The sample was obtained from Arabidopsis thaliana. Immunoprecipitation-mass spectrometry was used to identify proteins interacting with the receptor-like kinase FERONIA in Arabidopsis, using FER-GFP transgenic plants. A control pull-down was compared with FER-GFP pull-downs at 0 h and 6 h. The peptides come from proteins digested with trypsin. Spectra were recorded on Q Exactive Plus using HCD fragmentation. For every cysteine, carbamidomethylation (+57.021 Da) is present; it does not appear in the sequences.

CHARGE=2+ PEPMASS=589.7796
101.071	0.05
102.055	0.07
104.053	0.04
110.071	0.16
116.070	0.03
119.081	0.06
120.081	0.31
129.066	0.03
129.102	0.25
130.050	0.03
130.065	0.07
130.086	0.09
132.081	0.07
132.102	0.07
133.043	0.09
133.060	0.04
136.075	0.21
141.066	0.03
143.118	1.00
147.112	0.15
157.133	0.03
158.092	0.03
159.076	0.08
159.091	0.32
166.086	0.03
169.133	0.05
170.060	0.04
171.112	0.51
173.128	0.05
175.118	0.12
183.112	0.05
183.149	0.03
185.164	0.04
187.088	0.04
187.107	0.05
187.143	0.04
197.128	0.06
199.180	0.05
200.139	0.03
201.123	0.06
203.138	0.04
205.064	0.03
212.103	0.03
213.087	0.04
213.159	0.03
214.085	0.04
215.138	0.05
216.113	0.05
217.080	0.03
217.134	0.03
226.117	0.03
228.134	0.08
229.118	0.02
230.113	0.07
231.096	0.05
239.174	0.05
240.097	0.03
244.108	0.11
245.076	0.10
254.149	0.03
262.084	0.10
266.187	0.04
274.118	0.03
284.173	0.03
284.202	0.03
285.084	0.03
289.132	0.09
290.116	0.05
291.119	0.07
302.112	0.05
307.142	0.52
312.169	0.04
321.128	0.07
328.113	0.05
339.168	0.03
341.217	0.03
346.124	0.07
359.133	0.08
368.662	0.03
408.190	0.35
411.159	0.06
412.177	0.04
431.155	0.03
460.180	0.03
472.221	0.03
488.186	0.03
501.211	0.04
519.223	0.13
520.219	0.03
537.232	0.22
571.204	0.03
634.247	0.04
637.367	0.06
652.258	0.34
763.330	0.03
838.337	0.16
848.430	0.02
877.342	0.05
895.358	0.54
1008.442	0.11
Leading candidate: GLLGWDETCK (99%)
Modifications: only the fixed ones | Calculated monoisotopic mass: 1177.5438 Da | Precursor error: +0.8 ppm | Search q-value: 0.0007
Annotation: [(147.112, "y1"), (307.142, "y2"), (408.190, "y3"), (537.232, "y4"), (652.258, "y5"), (838.337, "y6"), (895.358, "y7"), (1008.442, "y8"), (171.112, "b2"), (341.217, "b4"), (129.102, "y1-H2O"), (130.086, "y1-NH3"), (289.132, "y2-H2O"), (290.116, "y2-NH3"), (519.223, "y4-H2O"), (634.247, "y5-H2O"), (411.159, "y6-NH3^2+"), (877.342, "y7-H2O"), (266.187, "b3-H2O"), (143.118, "a2"), (213.087, "int ET-H2O"), (216.113, "int GW-CO"), (217.080, "int DE-CO"), (231.096, "int ET"), (244.108, "int GW"), (245.076, "int DE"), (262.084, "int TC"), (274.118, "int WD-CO"), (302.112, "int WD"), (328.113, "int DET-H2O"), (346.124, "int DET"), (359.133, "int GWD"), (431.155, "int WDE"), (472.221, "int LGWD"), (102.055, "imm. E"), (133.043, "imm. C(cam)"), (159.091, "imm. W")]